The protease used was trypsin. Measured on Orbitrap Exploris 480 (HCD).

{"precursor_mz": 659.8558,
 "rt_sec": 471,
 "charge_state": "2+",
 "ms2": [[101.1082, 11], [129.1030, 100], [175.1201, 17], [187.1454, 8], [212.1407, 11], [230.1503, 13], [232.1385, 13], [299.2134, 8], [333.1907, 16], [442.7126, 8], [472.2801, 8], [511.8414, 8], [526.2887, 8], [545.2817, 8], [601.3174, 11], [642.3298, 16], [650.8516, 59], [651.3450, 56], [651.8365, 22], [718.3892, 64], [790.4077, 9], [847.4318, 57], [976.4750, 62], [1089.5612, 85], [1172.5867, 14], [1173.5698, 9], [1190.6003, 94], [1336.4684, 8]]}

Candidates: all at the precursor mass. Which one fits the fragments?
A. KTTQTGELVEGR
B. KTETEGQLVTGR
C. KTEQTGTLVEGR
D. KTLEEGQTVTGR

D
Matching b and y ions: 6 for A, 7 for B, 6 for C and 12 for D.

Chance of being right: 99%
Peak assignments: 175.12 = y1, 232.14 = y2, 333.19 = y3, 718.39 = y7, 847.43 = y8, 976.48 = y9, 1089.56 = y10, 545.28 = y10 2+, 1190.60 = y11, 230.15 = b2, 472.28 = b4, 601.32 = b5, 1172.59 = y11-H2O, 1173.57 = y11-NH3, 212.14 = b2-H2O, 101.11 = a1, 650.85 = precursor-H2O 2+, 651.35 = precursor-NH3 2+